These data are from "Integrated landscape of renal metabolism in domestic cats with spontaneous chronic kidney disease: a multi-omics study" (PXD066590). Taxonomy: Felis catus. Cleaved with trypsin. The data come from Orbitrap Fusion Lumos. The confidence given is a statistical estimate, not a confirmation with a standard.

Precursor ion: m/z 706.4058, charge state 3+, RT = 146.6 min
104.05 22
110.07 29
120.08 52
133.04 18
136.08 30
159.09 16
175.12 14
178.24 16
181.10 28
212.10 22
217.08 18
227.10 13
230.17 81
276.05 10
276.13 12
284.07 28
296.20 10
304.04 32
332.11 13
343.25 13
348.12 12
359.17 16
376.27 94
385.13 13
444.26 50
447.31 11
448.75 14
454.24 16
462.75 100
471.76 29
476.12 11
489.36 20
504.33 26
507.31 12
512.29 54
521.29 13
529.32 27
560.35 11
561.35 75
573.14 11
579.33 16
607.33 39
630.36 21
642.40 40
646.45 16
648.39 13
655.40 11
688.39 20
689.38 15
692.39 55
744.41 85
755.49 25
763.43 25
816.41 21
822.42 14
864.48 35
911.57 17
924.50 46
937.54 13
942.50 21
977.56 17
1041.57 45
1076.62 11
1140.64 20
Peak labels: {"y1 +K[TMT6plex]": 376.27, "y2 +Q": 504.33, "y3 +G": 561.35, "y4 +M": 692.39, "y5 +A": 763.43, "y6 +T": 864.48, "y7 +L": 977.56, "y8 +V": 1076.62, "b2 +[TMT6plex]-VN[Deamidated]": 444.26, "b4 +SV": 630.36, "b5 +N": 744.41, "b7 +PT": 942.50, "b8 +V": 1041.57, "b9 +V": 1140.64, "b7-H2O": 924.50, "M immonium": 104.05, "cleaved tag": 230.17}
Plausible peptides:
- [TMT6plex]-VN[Deamidated]SVNPTVVLTAMGQK[TMT6plex], probability 0.98
Mods: a TMT 6/10/11-plex tag on the N-terminus, deamidation on N2 and a TMT 6/10/11-plex tag on K16
Elemental formula: C87[13C]8H163N21[15N]2O28S
Theoretical neutral mass: 2116.1968 Da
Share of listed intensity explained: 42%
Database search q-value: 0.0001
Observed mass: 2116.196 Da
Order not shown by the fragments: V1-N2, S3-V4, P6-T7